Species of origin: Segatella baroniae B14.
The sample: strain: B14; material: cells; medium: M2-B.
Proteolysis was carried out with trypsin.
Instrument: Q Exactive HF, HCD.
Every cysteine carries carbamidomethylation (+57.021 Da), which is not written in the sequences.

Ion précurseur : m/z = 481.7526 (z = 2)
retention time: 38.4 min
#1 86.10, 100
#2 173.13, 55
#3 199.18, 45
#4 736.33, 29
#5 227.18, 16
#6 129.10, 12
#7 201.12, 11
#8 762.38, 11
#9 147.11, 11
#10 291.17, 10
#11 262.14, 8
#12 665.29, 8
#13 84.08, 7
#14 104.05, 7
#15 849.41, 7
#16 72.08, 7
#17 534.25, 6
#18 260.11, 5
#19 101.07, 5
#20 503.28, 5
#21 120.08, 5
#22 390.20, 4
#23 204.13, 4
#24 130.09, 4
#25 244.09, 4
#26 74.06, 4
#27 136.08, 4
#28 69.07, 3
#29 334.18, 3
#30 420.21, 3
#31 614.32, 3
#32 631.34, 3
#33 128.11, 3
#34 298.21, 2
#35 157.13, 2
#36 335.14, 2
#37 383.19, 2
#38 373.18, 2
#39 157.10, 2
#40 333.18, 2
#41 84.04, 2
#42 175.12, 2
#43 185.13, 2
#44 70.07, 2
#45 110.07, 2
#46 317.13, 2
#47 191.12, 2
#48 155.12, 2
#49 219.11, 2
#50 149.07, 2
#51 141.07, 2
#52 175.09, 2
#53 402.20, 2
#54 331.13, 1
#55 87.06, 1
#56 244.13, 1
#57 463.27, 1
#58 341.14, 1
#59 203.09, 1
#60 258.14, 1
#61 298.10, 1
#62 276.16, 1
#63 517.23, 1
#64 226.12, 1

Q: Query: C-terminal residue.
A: Lysine [K].

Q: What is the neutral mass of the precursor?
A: 961.491 Da, calculated as (m/z − 1.00728) × 2.

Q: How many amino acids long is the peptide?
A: A total of 9 residues.

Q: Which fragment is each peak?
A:
147.11	y1 +K
204.13	y2 +G
291.17	y3 +S
420.21	y4 +E
534.25	y5 +N
665.29	y6 +M
736.33	y7 +A
849.41	y8 +L
227.18	b2 +IL
298.21	b3 +A
129.10	y1-H2O
130.09	y1-NH3
402.20	y4-H2O
517.23	y5-NH3
199.18	a2
157.13	internal LA-CO
175.09	internal AM-CO
185.13	internal LA
203.09	internal AM
244.09	internal NE
317.13	internal AMN
331.13	internal NES
84.04	Imm-E-H2O
84.08	Imm-K-NH3
86.10	Imm-L/I
87.06	Imm-N
104.05	Imm-M

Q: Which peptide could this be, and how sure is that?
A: ILAMNESGK, confident